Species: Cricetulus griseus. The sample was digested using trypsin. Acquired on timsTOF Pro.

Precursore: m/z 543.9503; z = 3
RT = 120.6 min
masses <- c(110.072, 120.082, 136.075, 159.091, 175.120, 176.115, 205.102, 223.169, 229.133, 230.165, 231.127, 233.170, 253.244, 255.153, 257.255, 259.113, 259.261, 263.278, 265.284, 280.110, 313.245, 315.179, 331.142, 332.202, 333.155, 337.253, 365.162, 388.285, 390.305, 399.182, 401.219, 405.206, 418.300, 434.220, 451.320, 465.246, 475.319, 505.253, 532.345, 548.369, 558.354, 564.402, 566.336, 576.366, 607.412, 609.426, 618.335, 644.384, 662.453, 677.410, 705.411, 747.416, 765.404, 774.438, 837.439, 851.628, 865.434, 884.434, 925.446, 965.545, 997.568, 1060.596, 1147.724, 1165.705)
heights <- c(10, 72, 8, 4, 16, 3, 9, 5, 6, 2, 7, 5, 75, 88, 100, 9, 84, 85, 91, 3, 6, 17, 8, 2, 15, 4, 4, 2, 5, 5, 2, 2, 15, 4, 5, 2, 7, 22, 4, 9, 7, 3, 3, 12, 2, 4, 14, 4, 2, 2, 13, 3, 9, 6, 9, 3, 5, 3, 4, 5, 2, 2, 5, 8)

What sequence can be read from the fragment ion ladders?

Given a precursor m/z of 543.9503 and a charge of 3+, the neutral mass equals 1628.829 Da.

y series | from C-terminus | start H2O + H+ (19.018):
y1 175.120: +156.102 = R
y3 434.220: +259.100 = possibly C(+57.02) + V, or M + Q (order not shown)
y4 505.253: +71.033 = A
y5 618.335: +113.082 = L/I
y6 765.404: +147.069 = F
y7 925.446: +160.042 = C(+57.02)
Difference between MH+ and the last y ion: 704.39 = an open gap

b fragments, read from the N-terminus, starting with one proton (1.007):
b1 418.300: +417.293 = L/I with the terminal +304.21
b2 475.319: +57.019 = G
b3 576.366: +101.047 = T
b4 705.411: +129.045 = E
b5 865.434: +160.023 = C(+57.02)

The steps fix [+304.2071]-LGTEC[+57.0215]FLA[gap 259.100]R, where a mass stands for residues that they leave open. Each L may be isoleucine.

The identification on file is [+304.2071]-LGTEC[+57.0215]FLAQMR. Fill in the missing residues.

QM weighs 259.099, for the gap of 259.100.
The peptide's calculated mass is 1628.834 Da.

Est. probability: 0.99
Peak labels:
m/z 120.08: immonium F
m/z 175.12: y1+
m/z 331.14: internal AQM
m/z 390.31: a1+
m/z 418.30: b1+
m/z 434.22: y3+
m/z 475.32: b2+
m/z 505.25: y4+
m/z 548.37: a3+
m/z 558.35: b3-H2O+
m/z 576.37: b3+
m/z 618.34: y5+
m/z 677.41: a4+
m/z 705.41: b4+
m/z 765.40: y6+
m/z 837.44: a5+
m/z 865.43: b5+
m/z 925.45: y7+